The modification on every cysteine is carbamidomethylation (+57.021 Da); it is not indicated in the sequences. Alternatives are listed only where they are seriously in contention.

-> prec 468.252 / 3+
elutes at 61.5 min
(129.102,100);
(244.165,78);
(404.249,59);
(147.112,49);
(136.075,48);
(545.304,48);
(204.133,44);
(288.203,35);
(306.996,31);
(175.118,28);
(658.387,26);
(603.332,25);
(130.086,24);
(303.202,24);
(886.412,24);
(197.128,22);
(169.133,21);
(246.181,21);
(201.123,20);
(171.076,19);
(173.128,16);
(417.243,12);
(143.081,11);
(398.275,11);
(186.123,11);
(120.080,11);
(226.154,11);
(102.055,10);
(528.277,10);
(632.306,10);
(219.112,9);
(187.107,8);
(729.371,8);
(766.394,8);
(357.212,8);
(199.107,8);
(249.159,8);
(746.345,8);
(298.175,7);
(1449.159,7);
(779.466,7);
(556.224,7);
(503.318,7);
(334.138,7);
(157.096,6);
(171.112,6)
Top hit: KIGVEEDDITVGK, very high
Modifications: none | Elemental formula: C60H103N15O23 | Calculated mass: 1401.7351 Da | Bonds covered: 6 of 12 | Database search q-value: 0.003 | Protein: PfaP (NAMH_0290, B9L7V5) | Residues: 170-182 | Observed mass: 1401.734 Da | Residues whose order the peaks leave open: K1-V4, E5-D8
Matched peaks: 129.10 = y1-H2O, 404.25 = y4, 147.11 = y1, 204.13 = y2, 130.09 = y1-NH3, 303.20 = y3, 886.41 = b8, 398.28 = b4, 186.12 = y2-H2O, 102.06 = E immonium, 187.11 = y2-NH3, 729.37 = y7-H2O

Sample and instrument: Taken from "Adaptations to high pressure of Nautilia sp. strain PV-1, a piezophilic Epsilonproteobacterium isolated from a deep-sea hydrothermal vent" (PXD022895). The sample derives from Nautilia sp. PV-1. Sample conditions: strain: PV-1; material: cells; genome: NZ_CP026530. Digestion was done with trypsin. Instrument for these spectra: Q Exactive HF.